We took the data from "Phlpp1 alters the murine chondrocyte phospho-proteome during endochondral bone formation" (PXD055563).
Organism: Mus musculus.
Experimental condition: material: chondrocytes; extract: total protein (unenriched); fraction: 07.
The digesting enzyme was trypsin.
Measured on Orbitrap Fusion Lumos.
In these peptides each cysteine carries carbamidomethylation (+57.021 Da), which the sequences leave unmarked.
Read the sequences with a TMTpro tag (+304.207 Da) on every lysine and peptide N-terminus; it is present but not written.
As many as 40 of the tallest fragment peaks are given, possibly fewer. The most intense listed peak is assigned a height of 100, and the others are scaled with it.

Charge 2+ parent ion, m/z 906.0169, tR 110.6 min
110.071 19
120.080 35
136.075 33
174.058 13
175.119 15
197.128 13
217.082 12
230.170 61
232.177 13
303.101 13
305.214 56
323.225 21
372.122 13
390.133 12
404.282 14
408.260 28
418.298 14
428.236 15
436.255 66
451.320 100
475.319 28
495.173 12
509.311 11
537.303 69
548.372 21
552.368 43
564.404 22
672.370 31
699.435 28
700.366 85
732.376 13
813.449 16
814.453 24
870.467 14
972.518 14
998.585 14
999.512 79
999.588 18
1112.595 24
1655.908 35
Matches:
- MTYIGEIFTK (99%)
Theoretical neutral mass: 1810.0196 Da | Matched intensity: 63% | Observed mass: 1810.019 Da
Fragment annotation: 120.080 Imm-F | 136.075 Imm-Y | 305.214 whole tag | 408.260 a1 | 436.255 b1 | 451.320 y1 | 509.311 a2 | 537.303 b2 | 552.368 y2 | 672.370 a3 | 699.435 y3 | 700.366 b3 | 813.449 b4 | 870.467 b5 | 998.585 y6 | 999.512 b6 | 1112.595 b7